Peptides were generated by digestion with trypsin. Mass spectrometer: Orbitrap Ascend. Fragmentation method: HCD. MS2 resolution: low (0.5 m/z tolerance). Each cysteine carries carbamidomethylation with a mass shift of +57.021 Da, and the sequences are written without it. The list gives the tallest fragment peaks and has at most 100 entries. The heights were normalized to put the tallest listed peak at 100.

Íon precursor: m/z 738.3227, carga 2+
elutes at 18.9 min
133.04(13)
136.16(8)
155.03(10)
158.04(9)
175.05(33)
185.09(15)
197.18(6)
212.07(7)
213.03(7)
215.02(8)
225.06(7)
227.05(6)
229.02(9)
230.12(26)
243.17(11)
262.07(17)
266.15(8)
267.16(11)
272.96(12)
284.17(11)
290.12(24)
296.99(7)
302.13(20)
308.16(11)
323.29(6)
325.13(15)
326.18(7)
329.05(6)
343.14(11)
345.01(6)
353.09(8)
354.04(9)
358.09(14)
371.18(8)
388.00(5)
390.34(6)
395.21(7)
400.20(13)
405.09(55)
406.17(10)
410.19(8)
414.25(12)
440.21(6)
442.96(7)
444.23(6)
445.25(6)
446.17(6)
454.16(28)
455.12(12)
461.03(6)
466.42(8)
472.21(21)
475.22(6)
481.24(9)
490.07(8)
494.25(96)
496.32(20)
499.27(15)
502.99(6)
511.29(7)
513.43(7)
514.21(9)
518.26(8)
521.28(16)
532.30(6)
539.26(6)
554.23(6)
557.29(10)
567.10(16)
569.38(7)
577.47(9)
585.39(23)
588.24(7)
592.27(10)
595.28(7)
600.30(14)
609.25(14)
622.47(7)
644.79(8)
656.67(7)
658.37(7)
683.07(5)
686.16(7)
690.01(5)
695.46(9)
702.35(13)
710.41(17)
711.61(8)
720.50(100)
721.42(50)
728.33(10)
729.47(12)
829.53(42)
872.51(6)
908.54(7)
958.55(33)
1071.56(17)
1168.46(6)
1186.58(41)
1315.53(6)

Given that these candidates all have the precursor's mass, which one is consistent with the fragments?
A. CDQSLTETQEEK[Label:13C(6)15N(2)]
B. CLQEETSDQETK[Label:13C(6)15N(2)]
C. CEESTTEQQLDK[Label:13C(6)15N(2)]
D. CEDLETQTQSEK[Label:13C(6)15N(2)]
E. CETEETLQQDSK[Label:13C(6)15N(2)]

CEDLETQTQSEK[Label:13C(6)15N(2)], option D. Matching the b and y ions to the spectrum gives 6 for A, 5 for B, 6 for C, 15 for D and 6 for E.

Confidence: very strong, 99%
Annotation: 405.09 b3, 829.53 y7, 1186.58 y10, 958.55 y8, 290.12 b2, 1071.56 y9, 710.41 y6-H2O, 262.07 a2, 499.27 y4, 600.30 y5, 133.04 a1, 729.47 precursor-H2O++, 284.17 y2, 267.16 y2-NH3, 155.03 y1, 406.17 b3 M+1, 728.33 y6, 481.24 y4-H2O, 371.18 y3, 266.15 y2-H2O, 518.26 b4, 658.37 y11++, 1315.53 y11